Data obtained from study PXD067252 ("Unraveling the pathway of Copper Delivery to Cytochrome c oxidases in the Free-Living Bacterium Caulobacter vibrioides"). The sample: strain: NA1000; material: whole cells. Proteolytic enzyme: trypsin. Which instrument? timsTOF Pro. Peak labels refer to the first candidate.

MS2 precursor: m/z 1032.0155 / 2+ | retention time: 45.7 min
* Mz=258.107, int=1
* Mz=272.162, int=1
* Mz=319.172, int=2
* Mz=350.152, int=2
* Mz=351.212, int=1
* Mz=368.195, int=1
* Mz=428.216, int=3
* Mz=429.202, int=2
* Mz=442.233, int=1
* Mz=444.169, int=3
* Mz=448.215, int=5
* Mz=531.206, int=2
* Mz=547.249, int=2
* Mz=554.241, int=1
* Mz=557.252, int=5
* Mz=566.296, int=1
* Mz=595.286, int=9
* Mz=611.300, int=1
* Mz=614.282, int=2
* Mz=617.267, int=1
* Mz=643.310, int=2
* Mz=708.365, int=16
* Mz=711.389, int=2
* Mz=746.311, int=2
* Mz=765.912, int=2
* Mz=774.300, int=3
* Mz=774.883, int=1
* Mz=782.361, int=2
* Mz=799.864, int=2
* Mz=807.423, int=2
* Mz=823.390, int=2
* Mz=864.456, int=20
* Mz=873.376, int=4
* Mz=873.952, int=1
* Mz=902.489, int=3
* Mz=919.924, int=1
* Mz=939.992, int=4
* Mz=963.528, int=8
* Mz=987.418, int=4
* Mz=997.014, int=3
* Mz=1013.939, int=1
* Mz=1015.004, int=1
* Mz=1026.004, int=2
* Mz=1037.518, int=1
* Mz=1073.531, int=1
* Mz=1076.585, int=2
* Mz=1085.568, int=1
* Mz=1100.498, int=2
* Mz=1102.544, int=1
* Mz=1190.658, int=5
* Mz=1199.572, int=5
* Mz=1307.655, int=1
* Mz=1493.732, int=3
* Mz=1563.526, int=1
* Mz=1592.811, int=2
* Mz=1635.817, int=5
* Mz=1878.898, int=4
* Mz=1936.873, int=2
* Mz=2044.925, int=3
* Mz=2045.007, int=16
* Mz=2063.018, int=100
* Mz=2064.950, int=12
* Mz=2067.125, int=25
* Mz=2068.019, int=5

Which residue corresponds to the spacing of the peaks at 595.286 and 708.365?
Here the gap is 113.079, a match for leucine or isoleucine (L/I) with its residue mass of 113.084.

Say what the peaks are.
internal GAE: 258.107
a3: 272.162
y3: 319.172
b5: 428.216
y4: 448.215
b6: 557.252
y5: 595.286
b7: 614.282
y6: 708.365
a8: 746.311
b8: 774.300
y7: 807.423
y8: 864.456
b9: 873.376
y9: 963.528
b10: 987.418
b11: 1100.498
y11: 1190.658
b12: 1199.572
y15: 1635.817
y18: 1878.898
prec: 2063.018

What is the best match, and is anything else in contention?
  ALDGAEGC(+57.02)VNLVGVLFESGR [0.99]

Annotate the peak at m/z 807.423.
Assignment for m/z 807.423: y7, i.e. the last 7 residues (VLFESGR), charge 1+.